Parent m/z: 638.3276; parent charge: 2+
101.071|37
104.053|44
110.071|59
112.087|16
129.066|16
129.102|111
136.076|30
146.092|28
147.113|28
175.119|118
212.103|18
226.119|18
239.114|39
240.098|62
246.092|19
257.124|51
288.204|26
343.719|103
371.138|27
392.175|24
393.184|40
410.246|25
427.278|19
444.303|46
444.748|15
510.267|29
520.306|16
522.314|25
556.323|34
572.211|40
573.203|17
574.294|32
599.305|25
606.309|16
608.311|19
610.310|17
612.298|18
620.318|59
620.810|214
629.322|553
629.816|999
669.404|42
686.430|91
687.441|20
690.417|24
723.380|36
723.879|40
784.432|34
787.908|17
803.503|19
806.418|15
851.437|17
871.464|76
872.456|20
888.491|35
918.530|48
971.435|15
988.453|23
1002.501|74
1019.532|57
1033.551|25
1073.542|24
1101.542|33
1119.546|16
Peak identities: 175.119 y1 +R | 288.204 y2 +L | 444.303 y3 +R | 686.430 y5 +LE | 343.719 y5^2+ | 888.491 y7 +SD | 444.748 y7^2+ | 1019.532 y8 +M | 510.267 y8^2+ | 574.294 y9^2+ +Q | 257.124 b2 +QQ | 988.453 b8 | 1101.542 b9 +L | 427.278 y3-NH3 | 556.323 y4-NH3 | 669.404 y5-NH3 | 784.432 y6-NH3 | 871.464 y7-NH3 | 1002.501 y8-NH3 | 239.114 b2-H2O | 240.098 b2-NH3 | 371.138 b3-NH3 | 572.211 b5-H2O | 573.203 b5-NH3 | 971.435 b8-NH3 | 101.071 a1 | 1073.542 a9 | 629.322 precursor-H2O^2+ | 629.816 precursor-NH3^2+ | 104.053 imm. M | 112.087 imm. R-NH3
Suggested sequence: QQMSDLERLR 99%
PTMs: none
Precursor error: +0.4 ppm
Share of listed intensity explained: 71%
Bonds covered: 7 of 9
Protein: Threonine--tRNA ligase (thrS, B2UMJ4)
Organism: Akkermansia muciniphila
Order not shown by the fragments: S4-D5, L6-E7
Probable second peptide in the scan: ACAIDLAVKGTSK, 2+, precursor 638.85. Ions: 147.113 y1 | 246.092 b3 | 520.306 y5 | 690.417 y7 | 803.503 y8 | 918.530 y9

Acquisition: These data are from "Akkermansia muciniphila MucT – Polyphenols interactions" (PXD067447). The analysed material came from Akkermansia muciniphila ATCC BAA-835. Conditions of this sample: strain: MucT (ATCC BAA-835); material: cells; medium: basal medium; treatment: vehicle control; time: 21 h. Digestion protease: trypsin. Spectra from Orbitrap Exploris 480, fragmentation method HCD.